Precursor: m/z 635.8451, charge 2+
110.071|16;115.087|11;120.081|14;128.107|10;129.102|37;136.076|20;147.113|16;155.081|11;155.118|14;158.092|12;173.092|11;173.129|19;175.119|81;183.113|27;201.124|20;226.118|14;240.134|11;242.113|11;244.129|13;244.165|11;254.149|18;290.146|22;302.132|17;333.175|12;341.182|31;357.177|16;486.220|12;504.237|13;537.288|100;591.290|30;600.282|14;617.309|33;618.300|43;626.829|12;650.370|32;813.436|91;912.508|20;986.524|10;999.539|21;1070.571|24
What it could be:
1) VTASVYIPAHGR 90%
Modifications: none | Chemical formula: C57H91N17O16 | Theoretical neutral mass: 1269.6830 Da | From protein: WD repeat-containing protein 7 (Wdr7, Q920I9) | Residues: 409-420 | Protein's organism: Mus musculus
Labelled peaks:
y1: 175.12
y5: 537.29
y6: 650.37
y7: 813.44
y8: 912.51
y9: 999.54
y10: 1070.57
b2: 201.12
y1-NH3: 158.09
b2-H2O: 183.11
b3-H2O: 254.15
b4-H2O: 341.18
a2: 173.13
a3: 244.17
internal TA-H2O: 155.08
internal TA: 173.09
H immonium: 110.07
Y immonium: 136.08

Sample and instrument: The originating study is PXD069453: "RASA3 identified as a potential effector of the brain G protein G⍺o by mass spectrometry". The material is from Mus musculus. Recorded for this sample: material: whole brain lysate immunoprecipitate; treatment: anti-Gαo IP, GDP; dose: 100 µM nucleotide; extract: gel plug in-gel tryptic digest. Protease for the digest: trypsin. Precursors were fragmented using HCD; instrument: Q Exactive Plus.